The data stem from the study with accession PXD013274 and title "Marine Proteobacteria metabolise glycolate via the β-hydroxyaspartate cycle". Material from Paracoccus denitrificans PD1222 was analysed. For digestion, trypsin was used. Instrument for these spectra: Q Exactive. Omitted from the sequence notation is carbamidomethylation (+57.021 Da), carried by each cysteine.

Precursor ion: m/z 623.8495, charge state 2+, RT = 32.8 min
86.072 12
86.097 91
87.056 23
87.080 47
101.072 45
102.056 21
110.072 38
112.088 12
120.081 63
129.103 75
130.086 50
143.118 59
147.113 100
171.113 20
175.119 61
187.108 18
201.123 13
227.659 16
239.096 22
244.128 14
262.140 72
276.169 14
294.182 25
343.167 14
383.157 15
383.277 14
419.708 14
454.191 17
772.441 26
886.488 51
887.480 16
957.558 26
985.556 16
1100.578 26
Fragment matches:
y1 +K: 147.113
y2 +D: 262.140
b3 +RII: 383.277
b6 +QNF: 772.441
b7 +N: 886.488
b8 +V: 985.556
b9 +D: 1100.578
y1-H2O: 129.103
y1-NH3: 130.086
y2-H2O: 244.128
a8: 957.558
immonium L/I: 86.097
immonium N: 87.056
immonium Q: 101.072
immonium R-NH3: 112.088
immonium F: 120.081
Sequences that fit:
1) RIIQNFNVDK | firm
Modifications: none; Monoisotopic mass: 1245.6830 Da; Mass error: +1.2 ppm; Intensity explained: 61%; Protein match: TonB-dependent receptor (Pden_2046, A1B3P4); Residues: 552-561; Protein's organism: Paracoccus denitrificans; Precursor neutral mass: 1245.684 Da; Stretches of unproven order: R1-I3, Q4-F6